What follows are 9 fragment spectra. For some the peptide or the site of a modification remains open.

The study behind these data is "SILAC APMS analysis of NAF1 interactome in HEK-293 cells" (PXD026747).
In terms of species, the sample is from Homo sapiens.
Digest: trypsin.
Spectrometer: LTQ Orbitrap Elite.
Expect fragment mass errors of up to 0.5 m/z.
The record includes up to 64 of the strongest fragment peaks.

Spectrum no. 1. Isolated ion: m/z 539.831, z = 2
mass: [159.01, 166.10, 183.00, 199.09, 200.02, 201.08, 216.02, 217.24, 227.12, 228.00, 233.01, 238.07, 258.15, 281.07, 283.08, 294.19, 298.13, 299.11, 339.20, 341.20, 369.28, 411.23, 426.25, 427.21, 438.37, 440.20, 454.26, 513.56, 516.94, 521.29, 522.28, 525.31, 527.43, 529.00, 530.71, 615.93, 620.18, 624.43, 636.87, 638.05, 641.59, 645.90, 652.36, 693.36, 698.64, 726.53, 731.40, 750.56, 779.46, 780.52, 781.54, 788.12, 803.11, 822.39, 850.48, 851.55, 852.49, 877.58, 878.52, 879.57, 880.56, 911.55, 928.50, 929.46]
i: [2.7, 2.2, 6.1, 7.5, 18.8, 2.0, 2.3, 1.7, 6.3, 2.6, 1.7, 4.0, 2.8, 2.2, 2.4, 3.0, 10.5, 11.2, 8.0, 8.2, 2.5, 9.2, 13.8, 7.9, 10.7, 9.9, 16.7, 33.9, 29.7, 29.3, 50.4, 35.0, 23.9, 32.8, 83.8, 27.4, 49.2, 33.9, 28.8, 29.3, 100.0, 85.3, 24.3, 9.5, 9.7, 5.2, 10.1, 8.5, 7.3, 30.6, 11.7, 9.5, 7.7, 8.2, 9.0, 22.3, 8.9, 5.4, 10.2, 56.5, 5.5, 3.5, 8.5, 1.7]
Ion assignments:
298.13 y2
411.23 y3
652.36 y5
780.52 y6
879.57 y7
440.20 y7^2
200.02 b2
299.11 b3
427.21 b4
928.50 b8
521.29 y4-18
183.00 b2-17
911.55 b8-17
522.28 b5-18 or y4-17
530.71 precursor-18^2
781.54 y6 isotope
880.56 y7 isotope
929.46 b8 isotope
Candidates:
#1 AQVQLQLFK[+4.0251] | 99%

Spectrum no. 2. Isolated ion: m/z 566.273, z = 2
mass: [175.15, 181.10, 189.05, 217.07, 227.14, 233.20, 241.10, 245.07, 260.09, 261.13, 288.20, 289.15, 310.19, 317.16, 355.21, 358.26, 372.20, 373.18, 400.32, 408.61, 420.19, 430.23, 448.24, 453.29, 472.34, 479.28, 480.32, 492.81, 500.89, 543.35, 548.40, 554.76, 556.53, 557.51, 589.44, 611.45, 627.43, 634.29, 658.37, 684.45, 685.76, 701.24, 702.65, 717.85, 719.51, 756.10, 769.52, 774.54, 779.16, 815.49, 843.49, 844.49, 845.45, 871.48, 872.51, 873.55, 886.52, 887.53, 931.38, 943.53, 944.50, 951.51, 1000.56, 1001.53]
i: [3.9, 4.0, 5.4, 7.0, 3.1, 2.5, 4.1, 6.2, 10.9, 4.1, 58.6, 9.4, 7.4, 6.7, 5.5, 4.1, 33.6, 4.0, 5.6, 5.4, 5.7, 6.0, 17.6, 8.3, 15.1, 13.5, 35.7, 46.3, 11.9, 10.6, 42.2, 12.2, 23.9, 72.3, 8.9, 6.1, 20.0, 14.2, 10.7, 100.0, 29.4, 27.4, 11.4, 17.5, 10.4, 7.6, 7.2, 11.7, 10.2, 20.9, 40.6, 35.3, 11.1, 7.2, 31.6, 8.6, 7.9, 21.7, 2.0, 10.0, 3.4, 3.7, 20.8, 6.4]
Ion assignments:
181.10 y1
310.19 y2
480.32 y4
627.43 y5
684.45 y6
815.49 y7
872.51 y8
943.53 y9
472.34 y9^2
1000.56 y10
500.89 y10^2
189.05 b2
260.09 b3
317.16 b4
448.24 b5
951.51 b10
430.23 b5-18
634.29 b7-18
420.19 a5
557.51 precursor-18^2
873.55 y8 isotope
944.50 y9 isotope
1001.53 y10 isotope
Candidates:
#1 MGAGMGFGLER[+6.0201] | 99%

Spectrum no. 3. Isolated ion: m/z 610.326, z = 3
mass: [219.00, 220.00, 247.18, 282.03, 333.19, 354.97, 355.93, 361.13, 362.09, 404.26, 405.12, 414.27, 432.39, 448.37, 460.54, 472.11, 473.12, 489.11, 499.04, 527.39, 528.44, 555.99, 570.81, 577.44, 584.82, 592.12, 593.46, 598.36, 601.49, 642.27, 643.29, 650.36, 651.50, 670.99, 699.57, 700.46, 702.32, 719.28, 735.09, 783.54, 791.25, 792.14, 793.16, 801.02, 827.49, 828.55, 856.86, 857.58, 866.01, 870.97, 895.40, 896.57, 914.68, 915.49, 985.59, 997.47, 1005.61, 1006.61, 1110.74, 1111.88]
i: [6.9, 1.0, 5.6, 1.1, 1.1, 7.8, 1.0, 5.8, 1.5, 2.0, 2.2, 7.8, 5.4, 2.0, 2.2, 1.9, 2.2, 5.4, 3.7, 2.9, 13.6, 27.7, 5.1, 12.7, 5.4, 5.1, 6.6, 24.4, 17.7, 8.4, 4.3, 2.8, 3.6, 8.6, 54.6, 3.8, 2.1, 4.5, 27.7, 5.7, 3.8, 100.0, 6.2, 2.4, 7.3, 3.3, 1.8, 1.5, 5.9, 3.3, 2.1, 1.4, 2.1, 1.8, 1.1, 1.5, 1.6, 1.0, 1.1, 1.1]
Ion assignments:
827.49 y7
555.99 y10^2
670.99 y12^2
699.57 y13^2
735.09 y14^2
792.14 y15^2
528.44 y15^3
577.44 y16^3
247.18 b2
361.13 b3
432.39 b4
489.11 b5
719.28 b7
702.32 b7-17
362.09 b3 isotope
828.55 y7 isotope
Candidates:
#1 VFNAGDDPSVPLHVLSR[+6.0201] | 90%

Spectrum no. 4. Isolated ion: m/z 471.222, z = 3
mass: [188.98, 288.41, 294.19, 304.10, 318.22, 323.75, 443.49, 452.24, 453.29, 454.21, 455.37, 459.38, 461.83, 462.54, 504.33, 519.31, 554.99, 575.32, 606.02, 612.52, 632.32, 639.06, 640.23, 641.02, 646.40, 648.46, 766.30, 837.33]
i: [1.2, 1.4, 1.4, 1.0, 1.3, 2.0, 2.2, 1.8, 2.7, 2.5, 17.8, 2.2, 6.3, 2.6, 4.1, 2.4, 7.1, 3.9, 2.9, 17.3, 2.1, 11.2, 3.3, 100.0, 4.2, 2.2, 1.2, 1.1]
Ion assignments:
318.22 y2
504.33 y3
575.32 y4
646.40 y5
323.75 y5^2
461.83 y7^2
519.31 y8^2
554.99 y9^2
612.52 y10^2
641.02 y11^2
304.10 b3
766.30 b7
837.33 b8
Candidates:
#1 MGDADYLAAWHR[+6.0201] | 99%

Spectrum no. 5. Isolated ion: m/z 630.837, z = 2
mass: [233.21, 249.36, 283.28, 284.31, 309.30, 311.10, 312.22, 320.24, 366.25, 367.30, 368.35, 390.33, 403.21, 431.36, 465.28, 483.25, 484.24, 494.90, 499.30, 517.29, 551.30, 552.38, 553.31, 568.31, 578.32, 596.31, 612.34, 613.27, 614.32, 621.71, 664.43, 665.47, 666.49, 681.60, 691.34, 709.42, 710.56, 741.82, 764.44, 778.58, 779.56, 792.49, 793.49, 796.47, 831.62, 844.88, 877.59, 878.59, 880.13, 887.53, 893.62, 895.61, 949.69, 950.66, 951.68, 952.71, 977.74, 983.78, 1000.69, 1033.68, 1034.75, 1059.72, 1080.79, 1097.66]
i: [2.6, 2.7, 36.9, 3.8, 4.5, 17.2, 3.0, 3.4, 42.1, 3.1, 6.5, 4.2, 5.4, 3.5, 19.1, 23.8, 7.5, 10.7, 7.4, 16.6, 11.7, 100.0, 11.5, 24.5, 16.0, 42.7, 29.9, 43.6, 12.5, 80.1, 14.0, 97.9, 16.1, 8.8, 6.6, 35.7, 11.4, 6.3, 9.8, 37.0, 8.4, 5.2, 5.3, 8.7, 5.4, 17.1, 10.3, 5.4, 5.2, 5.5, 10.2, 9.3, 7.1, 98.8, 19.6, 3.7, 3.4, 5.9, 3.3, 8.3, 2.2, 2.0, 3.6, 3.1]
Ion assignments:
309.30 y2
366.25 y3
552.38 y5
665.47 y6
778.58 y7
893.62 y8
950.66 y9
1097.66 y10
311.10 b2
368.35 b3
483.25 b4
596.31 b5
709.42 b6
796.47 b7
895.61 b8
578.32 b5-18
691.34 b6-18
877.59 b8-18
283.28 a2
568.31 a5
465.28 y4 or b4-18
621.71 precursor-18^2
367.30 y3 isotope
484.24 b4 isotope
553.31 y5 isotope
666.49 y6 isotope
710.56 b6 isotope
779.56 y7 isotope
878.59 b8-18 isotope
951.68 y9 isotope
Candidates:
#1 YFGDIISVGQR[+6.0201] | 99%

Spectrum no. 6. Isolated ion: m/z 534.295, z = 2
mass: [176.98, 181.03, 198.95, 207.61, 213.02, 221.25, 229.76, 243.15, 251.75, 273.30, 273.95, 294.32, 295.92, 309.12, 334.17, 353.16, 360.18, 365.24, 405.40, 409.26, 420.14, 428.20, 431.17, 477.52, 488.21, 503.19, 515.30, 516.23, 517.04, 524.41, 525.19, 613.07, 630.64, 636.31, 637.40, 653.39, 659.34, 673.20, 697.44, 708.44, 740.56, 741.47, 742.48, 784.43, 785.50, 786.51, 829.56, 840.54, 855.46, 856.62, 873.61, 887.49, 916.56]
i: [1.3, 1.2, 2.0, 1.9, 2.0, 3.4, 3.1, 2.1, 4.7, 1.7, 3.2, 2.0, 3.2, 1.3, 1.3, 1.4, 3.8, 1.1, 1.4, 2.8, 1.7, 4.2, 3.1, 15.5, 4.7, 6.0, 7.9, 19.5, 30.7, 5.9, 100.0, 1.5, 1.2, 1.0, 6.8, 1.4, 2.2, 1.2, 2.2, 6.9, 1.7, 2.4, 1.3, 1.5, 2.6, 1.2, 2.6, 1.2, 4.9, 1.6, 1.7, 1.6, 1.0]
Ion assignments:
477.52 y8^2
524.41 y4-18
525.19 precursor-18^2
Candidates:
#1 IDPEAFITR[+6.0201] | 80%

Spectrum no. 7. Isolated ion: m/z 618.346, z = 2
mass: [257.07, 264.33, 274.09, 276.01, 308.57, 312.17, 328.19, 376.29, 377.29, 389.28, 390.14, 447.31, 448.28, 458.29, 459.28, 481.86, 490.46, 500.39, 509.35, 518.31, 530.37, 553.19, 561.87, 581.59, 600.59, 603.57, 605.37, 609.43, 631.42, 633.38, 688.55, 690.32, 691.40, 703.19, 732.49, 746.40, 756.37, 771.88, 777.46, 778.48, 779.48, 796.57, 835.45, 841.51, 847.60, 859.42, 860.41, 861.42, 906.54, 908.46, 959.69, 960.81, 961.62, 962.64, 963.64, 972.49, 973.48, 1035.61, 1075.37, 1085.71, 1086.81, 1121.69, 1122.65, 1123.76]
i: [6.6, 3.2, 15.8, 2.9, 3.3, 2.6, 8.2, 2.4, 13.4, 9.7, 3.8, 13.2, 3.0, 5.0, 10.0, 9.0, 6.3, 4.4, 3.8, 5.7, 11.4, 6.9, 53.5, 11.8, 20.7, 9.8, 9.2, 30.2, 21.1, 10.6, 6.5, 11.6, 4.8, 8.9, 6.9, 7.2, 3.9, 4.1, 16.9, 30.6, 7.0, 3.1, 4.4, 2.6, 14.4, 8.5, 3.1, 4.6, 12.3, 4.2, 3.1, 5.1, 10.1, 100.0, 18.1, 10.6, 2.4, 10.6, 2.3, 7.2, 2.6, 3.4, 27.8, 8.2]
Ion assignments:
264.33 y2
377.29 y3
490.46 y4
603.57 y5
732.49 y6
847.60 y7
962.64 y8
481.86 y8^2
1122.65 y9
561.87 y9^2
274.09 b2
389.28 b3
633.38 b5
746.40 b6
859.42 b7
972.49 b8
1085.71 b9
841.51 b7-18
609.43 precursor-18^2
860.41 b7 isotope
963.64 y8 isotope
973.48 b8 isotope
1086.81 b9 isotope
1123.76 y9 isotope
Candidates:
#1 IC[+57.0215]DDELILIK[+4.0251] | 99%

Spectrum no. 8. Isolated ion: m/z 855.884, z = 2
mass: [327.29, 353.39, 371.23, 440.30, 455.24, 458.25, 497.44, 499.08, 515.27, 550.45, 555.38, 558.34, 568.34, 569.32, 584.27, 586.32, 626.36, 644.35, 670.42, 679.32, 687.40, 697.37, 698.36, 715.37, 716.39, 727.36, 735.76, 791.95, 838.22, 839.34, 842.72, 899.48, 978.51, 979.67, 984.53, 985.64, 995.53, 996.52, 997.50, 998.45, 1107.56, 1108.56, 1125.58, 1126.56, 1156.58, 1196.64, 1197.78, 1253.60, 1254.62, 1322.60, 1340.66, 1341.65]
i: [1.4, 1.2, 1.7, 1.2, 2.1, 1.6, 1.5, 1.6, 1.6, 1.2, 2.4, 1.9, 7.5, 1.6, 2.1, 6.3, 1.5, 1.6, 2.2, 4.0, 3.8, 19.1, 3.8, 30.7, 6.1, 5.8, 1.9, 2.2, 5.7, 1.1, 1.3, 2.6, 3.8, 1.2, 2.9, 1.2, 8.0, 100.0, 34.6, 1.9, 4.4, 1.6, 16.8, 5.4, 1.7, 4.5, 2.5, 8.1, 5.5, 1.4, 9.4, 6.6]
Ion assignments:
555.38 y5
670.42 y6
727.36 y7
899.48 y9
996.52 y10
1125.58 y11
1196.64 y12
1253.60 y13
1340.66 y14
791.95 y16^2
586.32 b7
715.37 b8
984.53 b11
1156.58 b13
978.51 y10-18
1107.56 y11-18
440.30 b5-18
568.34 b7-18
697.37 b8-18
687.40 a8
569.32 b7-18 isotope
716.39 b8 isotope
979.67 y10-18 isotope
985.64 b11 isotope
997.50 y10 isotope
1126.56 y11 isotope
1197.78 y12 isotope
1254.62 y13 isotope
1341.65 y14 isotope
Candidates:
#1 AGLESGAEPGDGDSDTTK[+4.0251] | 99%

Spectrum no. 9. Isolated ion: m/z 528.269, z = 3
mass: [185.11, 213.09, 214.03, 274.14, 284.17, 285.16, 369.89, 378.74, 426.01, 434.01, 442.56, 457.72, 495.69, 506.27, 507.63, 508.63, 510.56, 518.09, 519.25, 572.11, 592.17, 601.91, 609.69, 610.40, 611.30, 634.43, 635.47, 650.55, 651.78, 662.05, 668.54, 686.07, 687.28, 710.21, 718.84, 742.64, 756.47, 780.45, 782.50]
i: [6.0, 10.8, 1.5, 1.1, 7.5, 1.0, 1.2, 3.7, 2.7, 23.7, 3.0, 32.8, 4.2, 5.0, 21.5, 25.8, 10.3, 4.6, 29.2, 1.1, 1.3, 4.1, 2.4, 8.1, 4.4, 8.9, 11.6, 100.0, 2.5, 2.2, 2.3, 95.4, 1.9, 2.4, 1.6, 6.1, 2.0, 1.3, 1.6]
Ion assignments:
426.01 y8^2
601.91 y12^2
650.55 y13^2
434.01 y13^3
686.07 y14^2
457.72 y14^3
742.64 y15^2
213.09 b2
284.17 b3
508.63 b11^2
185.11 a2
Candidates:
#1 VLAPGASHPGEEEGAR[+6.0201] | 90%